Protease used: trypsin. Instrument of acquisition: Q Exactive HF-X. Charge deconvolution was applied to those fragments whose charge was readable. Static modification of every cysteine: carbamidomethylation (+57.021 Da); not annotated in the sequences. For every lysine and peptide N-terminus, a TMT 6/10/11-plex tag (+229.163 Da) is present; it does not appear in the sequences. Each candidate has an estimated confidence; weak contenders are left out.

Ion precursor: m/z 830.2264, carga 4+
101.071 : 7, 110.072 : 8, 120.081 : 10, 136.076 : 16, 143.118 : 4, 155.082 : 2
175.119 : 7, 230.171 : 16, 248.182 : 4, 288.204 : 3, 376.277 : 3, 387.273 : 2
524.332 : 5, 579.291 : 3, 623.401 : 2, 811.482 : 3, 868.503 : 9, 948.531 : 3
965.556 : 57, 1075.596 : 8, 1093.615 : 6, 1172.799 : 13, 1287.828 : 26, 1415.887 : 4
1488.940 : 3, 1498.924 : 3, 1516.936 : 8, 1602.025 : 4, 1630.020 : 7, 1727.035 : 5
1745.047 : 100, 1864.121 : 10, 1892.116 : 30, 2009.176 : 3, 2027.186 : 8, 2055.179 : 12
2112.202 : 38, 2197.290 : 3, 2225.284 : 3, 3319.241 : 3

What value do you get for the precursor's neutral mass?
Using (m/z − 1.00728) × 4, the mass is 3316.876 Da.

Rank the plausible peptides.
KLKDDQTLDFYGIQPGSTVHVLR - 99%

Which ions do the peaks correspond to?
m/z 175.119: y1
m/z 288.204: y2
m/z 387.273: y3
m/z 524.332: y4
m/z 623.401: y5
m/z 811.482: y7
m/z 868.503: y8
m/z 965.556: y9
m/z 1093.615: y10
m/z 1172.799: b4
m/z 1287.828: b5
m/z 1415.887: b6
m/z 1516.936: b7
m/z 1630.020: b8
m/z 1745.047: b9
m/z 1892.116: b10
m/z 2055.179: b11
m/z 2112.202: b12
m/z 2225.284: b13
m/z 948.531: y9-NH3
m/z 1075.596: y10-H2O
m/z 1498.924: b7-H2O
m/z 1727.035: b9-H2O
m/z 1488.940: a7
m/z 1602.025: a8
m/z 1864.121: a10
m/z 2027.186: a11
m/z 2197.290: a13
m/z 155.082: int PG
m/z 579.291: int PGSTVH
m/z 101.071: imm(Q)
m/z 110.072: imm(H)
m/z 120.081: imm(F)
m/z 136.076: imm(Y)
m/z 230.171: intact tag

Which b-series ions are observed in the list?
b4, b5, b6, b7, b8, b9, b10, b11, b12 and b13.

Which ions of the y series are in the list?
y1, y2, y3, y4, y5, y7, y8, y9 and y10.

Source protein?
Ubiquitin-like protein 7 (UBL7, Q96S82), residues 69 to 91.